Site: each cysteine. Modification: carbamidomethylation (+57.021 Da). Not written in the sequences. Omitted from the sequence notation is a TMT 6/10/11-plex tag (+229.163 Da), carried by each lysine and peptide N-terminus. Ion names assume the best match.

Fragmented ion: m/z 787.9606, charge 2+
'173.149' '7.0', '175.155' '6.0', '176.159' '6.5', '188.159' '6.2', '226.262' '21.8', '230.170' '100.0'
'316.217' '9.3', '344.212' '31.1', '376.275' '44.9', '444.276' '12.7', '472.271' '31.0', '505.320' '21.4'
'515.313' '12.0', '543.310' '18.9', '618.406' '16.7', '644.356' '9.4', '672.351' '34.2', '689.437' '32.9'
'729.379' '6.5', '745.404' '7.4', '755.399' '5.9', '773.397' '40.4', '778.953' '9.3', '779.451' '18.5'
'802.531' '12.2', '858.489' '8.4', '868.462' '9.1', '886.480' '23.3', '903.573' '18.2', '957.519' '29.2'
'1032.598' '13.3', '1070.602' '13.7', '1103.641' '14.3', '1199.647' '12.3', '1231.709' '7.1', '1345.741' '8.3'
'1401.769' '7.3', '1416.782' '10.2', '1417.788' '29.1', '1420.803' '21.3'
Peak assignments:
230.170 → tag ion
316.217 → a1
344.212 → b1
376.275 → y1
444.276 → a2
472.271 → b2
505.320 → y2
515.313 → a3
543.310 → b3
618.406 → y3
644.356 → a4
672.351 → b4
689.437 → y4
745.404 → a5
773.397 → b5
778.953 → precursor-H2O²⁺
779.451 → precursor-NH3²⁺
802.531 → y5
858.489 → a6
868.462 → b6-H2O
886.480 → b6
903.573 → y6
957.519 → b7
1032.598 → y7
1070.602 → b8
1103.641 → y8
1199.647 → b9
1231.709 → y9
Interpretation: NQAETIALEK
Est. probability: 0.99
Monoisotopic mass: 1573.9081 Da
Precursor mass error: -0.9 ppm
Cleavages seen: 9 of 9
Protein: Homeobox protein cut-like 1 (CUX1, P39880)
Position in protein: 155-164
Organism: Homo sapiens
Precursor neutral mass: 1573.907 Da
Residues the ladder does not order: none

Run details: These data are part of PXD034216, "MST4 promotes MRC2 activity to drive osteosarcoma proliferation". Taxon: Homo sapiens. Experimental condition: strain: SaOS-2; material: osteosarcoma cells; tmt mix: MST4 overexpression and empty vector control, three replicates each. The peptides result from digestion with trypsin. Instrument: Orbitrap Fusion; fragmentation: HCD.